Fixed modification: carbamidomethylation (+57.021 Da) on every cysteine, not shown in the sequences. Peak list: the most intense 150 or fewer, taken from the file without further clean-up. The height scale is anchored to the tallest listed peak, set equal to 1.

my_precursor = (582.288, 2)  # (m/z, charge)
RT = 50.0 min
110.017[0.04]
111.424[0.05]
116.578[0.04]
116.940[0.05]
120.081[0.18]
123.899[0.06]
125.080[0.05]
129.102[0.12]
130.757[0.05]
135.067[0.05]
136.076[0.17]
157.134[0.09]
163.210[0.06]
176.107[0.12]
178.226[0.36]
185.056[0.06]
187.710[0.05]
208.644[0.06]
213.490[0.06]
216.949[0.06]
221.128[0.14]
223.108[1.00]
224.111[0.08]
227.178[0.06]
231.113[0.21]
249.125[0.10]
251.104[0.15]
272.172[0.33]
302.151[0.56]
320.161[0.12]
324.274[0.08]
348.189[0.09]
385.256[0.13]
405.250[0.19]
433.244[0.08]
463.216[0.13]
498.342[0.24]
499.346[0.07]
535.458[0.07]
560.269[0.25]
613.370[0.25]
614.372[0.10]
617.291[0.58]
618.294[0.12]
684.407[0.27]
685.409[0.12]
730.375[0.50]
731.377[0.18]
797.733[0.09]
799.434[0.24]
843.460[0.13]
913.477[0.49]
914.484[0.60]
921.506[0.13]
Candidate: SYNDADLLPR, probability 99%
Formula: C50H78N14O18 | Calculated mass: 1162.5619 Da | Intensity explained: 38% | Bonds covered: 7 of 9 | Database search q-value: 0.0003 | Source protein: FACT complex subunit (PBANKA_1232200, A0A509ANT9) | Location: 584-593 | Protein's organism: Plasmodium berghei | Measured neutral mass: 1162.561 Da | Order not fixed by the main ion series: S1-Y2, P9-R10
Interpreted peaks: 272.172: y2+ | 385.256: y3+ | 498.342: y4+ | 613.370: y5+ | 684.407: y6+ | 799.434: y7+ | 913.477: y8+ | 251.104: b2+ | 223.108: a2+ | 136.076: Imm-Y | 224.111: a2+ isotope | 499.346: y4+ isotope | 614.372: y5+ isotope | 685.409: y6+ isotope

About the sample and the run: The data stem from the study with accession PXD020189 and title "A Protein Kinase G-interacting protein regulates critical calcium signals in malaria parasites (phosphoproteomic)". The sample was sourced from Plasmodium berghei ANKA. The study examines how the cGMP-dependent protein kinase PKG controls calcium signals in malaria parasites through its partner protein ICM1. Phosphoproteomic analysis in Plasmodium berghei gametocytes maps a densely phosphorylated ICM1 region whose phosphorylation depends on PKG activity. Sample conditions: strain: ANKA. Enzyme: trypsin. Analysis was carried out on Orbitrap Fusion Lumos.